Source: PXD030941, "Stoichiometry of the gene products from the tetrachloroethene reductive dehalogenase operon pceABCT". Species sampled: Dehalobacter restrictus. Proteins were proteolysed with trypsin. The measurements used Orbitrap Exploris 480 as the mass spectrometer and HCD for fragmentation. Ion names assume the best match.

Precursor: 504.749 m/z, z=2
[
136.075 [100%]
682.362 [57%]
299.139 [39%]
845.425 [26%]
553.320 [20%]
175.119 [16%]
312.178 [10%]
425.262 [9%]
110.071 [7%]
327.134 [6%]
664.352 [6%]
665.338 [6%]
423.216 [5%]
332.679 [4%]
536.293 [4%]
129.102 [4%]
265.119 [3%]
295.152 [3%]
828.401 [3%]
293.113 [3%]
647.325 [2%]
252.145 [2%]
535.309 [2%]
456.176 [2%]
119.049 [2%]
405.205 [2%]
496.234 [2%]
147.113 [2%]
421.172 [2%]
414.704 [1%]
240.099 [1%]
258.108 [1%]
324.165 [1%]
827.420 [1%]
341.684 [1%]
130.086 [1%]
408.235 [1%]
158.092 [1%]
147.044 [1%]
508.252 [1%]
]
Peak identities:
y1 +R	175.119
y2 +H	312.178
y3 +L	425.262
y4 +Q	553.320
y5 +E	682.362
y5²⁺	341.684
y6 +Y	845.425
y6²⁺	423.216
b2 +YY	327.134
b3 +E	456.176
y1-NH3	158.092
y2-NH3	295.152
y3-NH3	408.235
y4-H2O	535.309
y4-NH3	536.293
y5-H2O	664.352
y5-NH3	665.338
y5-H2O²⁺	332.679
y6-H2O	827.420
y6-NH3	828.401
y6-NH3²⁺	414.704
a2	299.139
precursor-NH3²⁺	496.234
int. EQ-H2O	240.099
int. EQ	258.108
int. YE-CO	265.119
int. YE	293.113
int. YEQ	421.172
int. EQLH	508.252
imm(H)	110.071
imm(Y)	136.075
Peptide candidates:
1. YYEQLHR: 0.99
Explained intensity: 95%; Cleavages seen: 6 of 6; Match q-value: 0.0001; Protein's organism: Dehalobacter restrictus